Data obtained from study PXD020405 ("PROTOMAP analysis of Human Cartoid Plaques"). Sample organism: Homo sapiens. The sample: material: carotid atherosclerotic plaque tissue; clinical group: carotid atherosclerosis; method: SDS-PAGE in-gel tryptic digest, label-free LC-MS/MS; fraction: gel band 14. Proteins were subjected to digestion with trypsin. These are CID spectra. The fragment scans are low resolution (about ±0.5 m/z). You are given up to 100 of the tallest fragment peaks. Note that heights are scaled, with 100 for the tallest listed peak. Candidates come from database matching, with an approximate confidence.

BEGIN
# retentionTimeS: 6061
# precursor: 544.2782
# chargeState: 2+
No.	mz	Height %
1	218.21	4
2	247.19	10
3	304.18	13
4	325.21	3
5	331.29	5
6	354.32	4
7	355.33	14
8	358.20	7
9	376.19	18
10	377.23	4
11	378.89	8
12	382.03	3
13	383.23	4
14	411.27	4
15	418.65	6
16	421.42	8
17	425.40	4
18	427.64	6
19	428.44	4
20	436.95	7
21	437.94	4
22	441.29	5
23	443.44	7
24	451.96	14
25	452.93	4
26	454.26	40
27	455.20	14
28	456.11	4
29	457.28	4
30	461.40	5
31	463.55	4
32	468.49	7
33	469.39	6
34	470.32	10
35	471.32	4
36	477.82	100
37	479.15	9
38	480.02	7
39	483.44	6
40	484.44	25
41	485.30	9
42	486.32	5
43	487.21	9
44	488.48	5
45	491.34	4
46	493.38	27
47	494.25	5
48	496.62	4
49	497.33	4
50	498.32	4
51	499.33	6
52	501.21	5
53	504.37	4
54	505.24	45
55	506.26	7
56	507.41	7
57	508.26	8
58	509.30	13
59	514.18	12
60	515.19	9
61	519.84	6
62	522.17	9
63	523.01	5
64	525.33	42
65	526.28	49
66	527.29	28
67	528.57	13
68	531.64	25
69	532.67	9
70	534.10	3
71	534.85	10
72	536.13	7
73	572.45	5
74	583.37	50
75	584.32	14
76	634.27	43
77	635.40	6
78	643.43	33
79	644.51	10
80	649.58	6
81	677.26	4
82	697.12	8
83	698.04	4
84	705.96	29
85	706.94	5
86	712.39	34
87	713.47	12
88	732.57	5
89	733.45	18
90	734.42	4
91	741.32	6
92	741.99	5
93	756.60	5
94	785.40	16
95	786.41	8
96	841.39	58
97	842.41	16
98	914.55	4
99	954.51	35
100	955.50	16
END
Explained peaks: y2 = 247.19, b3 = 355.33, y3-H2O = 358.20, y3 = 376.19, y3 M+1 = 377.23, b4 = 454.26, b4 M+1 = 455.20, y4-H2O = 487.21, y4 = 505.24, y4 M+1 = 506.26, b5 = 583.37, b5 M+1 = 584.32, y5 = 634.27, y5 M+1 = 635.40, b6 = 712.39, b6 M+1 = 713.47, y6 = 733.45, y6 M+1 = 734.42, b7 = 841.39, b7 M+1 = 842.41, b8 = 954.51, b8 M+1 = 955.50
Putative IDs: {"IQLVEEELD": "secure, 99%"}
Modifications: none
Molecular formula: C47H78N10O19
Error: -2.4 ppm
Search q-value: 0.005
Residues whose order the peaks leave open: I1-L3